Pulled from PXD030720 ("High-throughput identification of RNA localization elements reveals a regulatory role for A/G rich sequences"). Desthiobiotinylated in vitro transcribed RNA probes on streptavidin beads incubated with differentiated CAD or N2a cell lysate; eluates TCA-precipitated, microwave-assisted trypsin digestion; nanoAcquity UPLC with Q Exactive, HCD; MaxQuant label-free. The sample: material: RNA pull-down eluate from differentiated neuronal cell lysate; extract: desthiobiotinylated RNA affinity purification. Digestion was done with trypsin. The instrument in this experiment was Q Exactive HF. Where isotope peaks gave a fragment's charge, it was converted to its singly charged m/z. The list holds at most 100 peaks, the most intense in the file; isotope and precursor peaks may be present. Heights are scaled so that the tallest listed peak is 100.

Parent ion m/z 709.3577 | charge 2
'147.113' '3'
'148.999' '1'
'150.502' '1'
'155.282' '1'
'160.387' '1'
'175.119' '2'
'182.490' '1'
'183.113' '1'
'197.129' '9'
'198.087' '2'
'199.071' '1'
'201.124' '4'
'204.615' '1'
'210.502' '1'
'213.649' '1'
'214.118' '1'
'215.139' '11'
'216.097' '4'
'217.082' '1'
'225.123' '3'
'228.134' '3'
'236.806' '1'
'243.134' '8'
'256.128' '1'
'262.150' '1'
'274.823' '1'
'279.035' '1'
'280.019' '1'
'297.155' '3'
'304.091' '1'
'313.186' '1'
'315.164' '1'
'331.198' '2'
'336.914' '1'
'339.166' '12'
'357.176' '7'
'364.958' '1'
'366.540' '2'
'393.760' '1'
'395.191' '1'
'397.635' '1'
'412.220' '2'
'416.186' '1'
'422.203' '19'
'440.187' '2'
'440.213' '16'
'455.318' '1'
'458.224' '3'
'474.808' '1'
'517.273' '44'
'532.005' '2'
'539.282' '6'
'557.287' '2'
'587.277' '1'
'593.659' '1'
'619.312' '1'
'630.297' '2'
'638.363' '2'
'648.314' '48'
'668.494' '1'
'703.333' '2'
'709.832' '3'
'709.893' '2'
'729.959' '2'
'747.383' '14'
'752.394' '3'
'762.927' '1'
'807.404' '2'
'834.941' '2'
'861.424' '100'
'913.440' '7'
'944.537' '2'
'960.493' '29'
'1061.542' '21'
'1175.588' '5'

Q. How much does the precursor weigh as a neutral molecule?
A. 1416.701 Da, found by subtracting 1.00728 from the m/z and multiplying the difference by 2.

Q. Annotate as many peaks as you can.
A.
861.424 y8+
648.314 y6+
517.273 y5+
960.493 y9+
1061.542 y10+
440.213 b4-H2O+
747.383 y7+
339.166 b3-H2O+
215.139 a2+
243.134 b2+
357.176 b3+
539.282 b5-H2O+
1175.588 y11+
216.097 NT internal
201.124 TV internal
752.394 b7-H2O+
458.224 b4+
297.155 NTV-H2O internal
225.123 b2-H2O+
228.134 LN internal
175.119 y1+
630.297 y6-H2O+
198.087 NT-H2O internal
557.287 b5+
315.164 NTV internal
183.113 TV-H2O internal
313.186 VNV internal
262.150 y2+
256.128 PSA internal
214.118 VN internal

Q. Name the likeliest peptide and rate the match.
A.
* ELNTVNVMPSASR (confidence 99%)

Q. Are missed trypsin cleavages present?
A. It has none.

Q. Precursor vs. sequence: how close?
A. From the calculated m/z, 709.3588, an error of -1.6 ppm follows.

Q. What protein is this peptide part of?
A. Cullin-7 (Cul7, Q8VE73), residues 898 to 910; it is shared, with other genes numbering 1.

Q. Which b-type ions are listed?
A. b2, b3, b4 and b5.